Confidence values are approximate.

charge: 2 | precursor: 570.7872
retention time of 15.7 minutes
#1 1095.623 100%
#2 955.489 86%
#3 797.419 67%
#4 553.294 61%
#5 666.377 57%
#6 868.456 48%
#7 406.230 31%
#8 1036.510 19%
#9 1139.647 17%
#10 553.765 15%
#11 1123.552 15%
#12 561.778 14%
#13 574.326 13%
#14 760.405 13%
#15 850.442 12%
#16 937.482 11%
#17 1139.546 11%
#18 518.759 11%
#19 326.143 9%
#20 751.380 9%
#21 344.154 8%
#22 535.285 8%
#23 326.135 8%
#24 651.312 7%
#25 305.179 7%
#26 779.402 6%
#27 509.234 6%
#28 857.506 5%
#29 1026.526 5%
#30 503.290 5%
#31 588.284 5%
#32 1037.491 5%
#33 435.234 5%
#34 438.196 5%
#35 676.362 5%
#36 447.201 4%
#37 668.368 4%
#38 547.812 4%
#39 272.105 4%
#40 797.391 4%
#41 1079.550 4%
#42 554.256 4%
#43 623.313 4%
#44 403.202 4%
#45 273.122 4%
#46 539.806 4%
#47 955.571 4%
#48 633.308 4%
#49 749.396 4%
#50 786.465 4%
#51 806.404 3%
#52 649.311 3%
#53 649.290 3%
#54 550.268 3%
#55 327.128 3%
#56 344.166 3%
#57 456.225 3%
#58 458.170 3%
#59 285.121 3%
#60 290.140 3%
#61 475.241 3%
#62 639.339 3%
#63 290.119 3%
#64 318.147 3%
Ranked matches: {"NASAMLFTSAK": "99%"}
PTMs: none; Chemical formula: C49H81N13O16S; Monoisotopic mass: 1139.5645 Da; Precursor error: -4.1 ppm; Share of listed intensity explained: 55%; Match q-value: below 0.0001; Neutral mass: 1139.560 Da; Residues the ladder does not order: S9-K11
Interpreted peaks:
| m/z | ion |
|---|---|
| 273.122 | b3 |
| 305.179 | y3 |
| 326.143 | b4-H2O |
| 327.128 | b4-NH3 |
| 344.154 | b4 |
| 403.202 | internal-SAML |
| 406.230 | y4 |
| 458.170 | b5-NH3 |
| 535.285 | y5-H2O |
| 553.294 | y5 |
| 561.778 | prec-H2O++ |
| 588.284 | b6 |
| 666.377 | y6 |
| 779.402 | y7-H2O |
| 797.419 | y7 |
| 850.442 | y8-H2O |
| 868.456 | y8 |
| 937.482 | y9-H2O |
| 955.489 | y9 |
| 1026.526 | y10 |

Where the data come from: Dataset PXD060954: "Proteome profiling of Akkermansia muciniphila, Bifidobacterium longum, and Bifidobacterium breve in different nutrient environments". Sample origin: Akkermansia muciniphila ATCC BAA-835. The sample: strain: ATCC BAA-835; treatment: monoculture; medium: BHI base medium; material: cell pellet; time: 24 h. The proteins were cleaved with trypsin. What were the spectra measured on? timsTOF Pro.